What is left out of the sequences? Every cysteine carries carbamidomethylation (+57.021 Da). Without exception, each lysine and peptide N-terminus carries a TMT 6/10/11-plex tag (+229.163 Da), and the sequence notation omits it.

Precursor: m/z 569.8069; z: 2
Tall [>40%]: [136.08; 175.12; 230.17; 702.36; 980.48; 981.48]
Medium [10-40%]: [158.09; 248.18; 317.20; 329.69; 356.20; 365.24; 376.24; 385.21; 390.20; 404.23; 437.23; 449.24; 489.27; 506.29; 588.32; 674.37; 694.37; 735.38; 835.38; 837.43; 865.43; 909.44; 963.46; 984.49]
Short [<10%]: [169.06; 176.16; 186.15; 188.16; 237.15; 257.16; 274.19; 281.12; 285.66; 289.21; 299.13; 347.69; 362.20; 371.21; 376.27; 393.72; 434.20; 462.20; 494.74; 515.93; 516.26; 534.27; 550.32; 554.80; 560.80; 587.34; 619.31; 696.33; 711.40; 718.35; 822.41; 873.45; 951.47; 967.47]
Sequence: SSPSNYVR
ID confidence: secure, 99%
Formula: C46[13C]4H80N13[15N]O16 | Precursor error: +1.0 ppm | Matched intensity: 52% | Taxon: Homo sapiens | Measured neutral mass: 1137.599 Da
Ions assigned: {"y1": 175.12, "y2": 274.19, "y6": 735.38, "y7": 822.41, "b1": 317.20, "b2": 404.23, "b4": 588.32, "b5": 702.36, "b6": 865.43, "y1-NH3": 158.09, "y2-NH3": 257.16, "y4-NH3": 534.27, "y6-NH3": 718.35, "a1": 289.21, "a2": 376.24, "a5": 674.37, "a6": 837.43, "p-H2O++": 560.80, "int. PSN-H2O": 281.12, "int. PSN": 299.13, "int. PSNY": 462.20, "Imm-Y": 136.08, "whole tag": 230.17}

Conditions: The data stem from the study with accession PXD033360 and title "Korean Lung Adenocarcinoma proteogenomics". The sample derives from Homo sapiens. Sample details: material: lung tissue; clinical group: never-smoker lung adenocarcinoma without EGFR or ALK alteration; extract: tryptic peptides, high-pH reversed-phase fraction, global proteome; fraction: 4. Digestion enzyme: trypsin. Acquisition: HCD on Q Exactive.